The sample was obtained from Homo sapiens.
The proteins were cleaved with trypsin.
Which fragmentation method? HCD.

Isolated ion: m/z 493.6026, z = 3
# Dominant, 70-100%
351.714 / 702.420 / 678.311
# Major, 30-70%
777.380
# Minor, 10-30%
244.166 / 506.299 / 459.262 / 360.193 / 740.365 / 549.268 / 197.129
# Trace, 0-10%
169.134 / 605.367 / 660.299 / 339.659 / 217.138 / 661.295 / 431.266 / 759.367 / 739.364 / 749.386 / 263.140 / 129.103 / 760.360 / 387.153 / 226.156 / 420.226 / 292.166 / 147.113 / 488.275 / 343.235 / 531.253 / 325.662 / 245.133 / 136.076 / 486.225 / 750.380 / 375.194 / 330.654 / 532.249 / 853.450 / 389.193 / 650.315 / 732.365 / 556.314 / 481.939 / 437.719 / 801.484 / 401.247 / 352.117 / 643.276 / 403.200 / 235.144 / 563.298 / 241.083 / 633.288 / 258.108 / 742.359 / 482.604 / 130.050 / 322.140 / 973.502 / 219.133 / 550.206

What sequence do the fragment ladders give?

The 3+ precursor ion, m/z 493.6026, has neutral mass 1477.786 Da.

Starting from water plus a proton (19.018), the y series reads from the C-terminus:
y1 147.113: +128.095 = K
y2 244.166: +97.053 = P
y3 343.235: +99.069 = V
y4 506.299: +163.064 = Y
y5 605.367: +99.068 = V
y6 702.420: +97.053 = P
y7 801.484: +99.064 = V
From the final y ion to the full peptide (MH+): 677.31 = an open gap

From the N-terminus, the b series, with one proton (1.007) as its origin:
b2 292.166: +291.159 = possibly K + Y
b3 420.226: +128.060 = Q
b4 549.268: +129.042 = E
b5 678.311: +129.043 = E
b6 777.380: +99.069 = V
b8 973.502: +196.122 = possibly P + V

Result: <gap 291.159>QEEVPVYVPK, incomplete where a mass is shown.

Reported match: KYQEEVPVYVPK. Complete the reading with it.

KY weighs 291.158, for the gap of 291.159.
Peptide mass: 1477.782 Da (calculated).

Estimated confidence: 99%
Fragment ions: [(129.103, "y1-H2O"), (136.076, "immonium Y"), (147.113, "y1"), (169.134, "VP-CO internal"), (197.129, "VP internal"), (226.156, "y2-H2O"), (235.144, "VY-CO internal"), (244.166, "y2"), (258.108, "QE internal"), (263.140, "VY internal"), (292.166, "b2"), (330.654, "b5-H2O++"), (339.659, "b5++"), (343.235, "y3"), (351.714, "y6++"), (360.193, "PVY internal"), (387.153, "QEE internal"), (389.193, "b6++"), (401.247, "y7++"), (403.200, "b3-NH3"), (420.226, "b3"), (437.719, "b7++"), (459.262, "VPVY internal"), (506.299, "y4"), (531.253, "b4-H2O"), (549.268, "b4"), (556.314, "PVYVP internal"), (605.367, "y5"), (650.315, "a5"), (660.299, "b5-H2O"), (678.311, "b5"), (702.420, "y6"), (749.386, "a6"), (759.367, "b6-H2O"), (760.360, "b6-NH3"), (777.380, "b6"), (801.484, "y7"), (973.502, "b8")]